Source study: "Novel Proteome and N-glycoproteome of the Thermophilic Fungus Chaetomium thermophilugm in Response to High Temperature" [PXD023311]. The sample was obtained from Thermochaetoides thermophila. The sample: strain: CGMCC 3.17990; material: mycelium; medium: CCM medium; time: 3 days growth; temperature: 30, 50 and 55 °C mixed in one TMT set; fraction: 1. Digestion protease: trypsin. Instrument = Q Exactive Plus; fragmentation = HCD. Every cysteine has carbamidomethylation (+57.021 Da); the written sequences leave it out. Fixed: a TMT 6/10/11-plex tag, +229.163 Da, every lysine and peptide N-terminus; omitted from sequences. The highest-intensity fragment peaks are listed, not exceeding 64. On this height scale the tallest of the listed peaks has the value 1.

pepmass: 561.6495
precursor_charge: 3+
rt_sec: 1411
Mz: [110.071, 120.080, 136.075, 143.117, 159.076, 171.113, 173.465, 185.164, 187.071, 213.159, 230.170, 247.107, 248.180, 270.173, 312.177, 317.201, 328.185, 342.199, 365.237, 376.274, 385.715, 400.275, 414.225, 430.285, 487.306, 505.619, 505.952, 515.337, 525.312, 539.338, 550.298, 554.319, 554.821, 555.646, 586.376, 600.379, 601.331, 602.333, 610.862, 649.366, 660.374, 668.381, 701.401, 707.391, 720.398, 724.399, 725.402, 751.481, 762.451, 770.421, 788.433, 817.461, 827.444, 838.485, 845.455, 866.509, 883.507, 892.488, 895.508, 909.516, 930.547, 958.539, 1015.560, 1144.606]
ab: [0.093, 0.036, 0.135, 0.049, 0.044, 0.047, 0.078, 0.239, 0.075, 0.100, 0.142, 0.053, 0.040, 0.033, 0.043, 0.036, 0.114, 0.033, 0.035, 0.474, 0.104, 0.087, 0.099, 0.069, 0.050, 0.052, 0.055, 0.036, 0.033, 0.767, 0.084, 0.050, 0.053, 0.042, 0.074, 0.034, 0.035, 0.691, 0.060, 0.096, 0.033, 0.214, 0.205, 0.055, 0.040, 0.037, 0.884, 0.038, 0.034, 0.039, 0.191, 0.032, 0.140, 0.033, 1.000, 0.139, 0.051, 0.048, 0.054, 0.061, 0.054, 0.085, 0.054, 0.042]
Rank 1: SIGDVSGLGEYK
Assignment confidence: very strong
Competing matches: none in contention
Modified residues: only the fixed ones; Elemental formula: C69[13C]8H125N15[15N]2O24; Monoisotopic mass: 1681.9292 Da; Error: -1.5 ppm; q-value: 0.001; Protein's organism: Chaetomium thermophilum; Termini: one end was not made by the enzyme; Residues whose order the peaks leave open: none
Annotated peaks: 136.075 is immonium Y; 143.117 is internal IG-CO; 159.076 is internal GE-CO; 171.113 is internal IG; 187.071 is internal GE; 230.170 is whole tag; 270.173 is y2++; 317.201 is b1+; 376.274 is y1+; 430.285 is b2+; 487.306 is b3+; 539.338 is y2+; 555.646 is precursor-H2O+++; 602.333 is b4+; 668.381 is y3+; 701.401 is b5+; 707.391 is y4-H2O+; 725.402 is y4+; 770.421 is b6-H2O+; 788.433 is b6+; 817.461 is a7+; 827.444 is b7-H2O+; 838.485 is y5+; 845.455 is b7+; 895.508 is y6+; 930.547 is a8+; 958.539 is b8+; 1015.560 is b9+; 1144.606 is b10+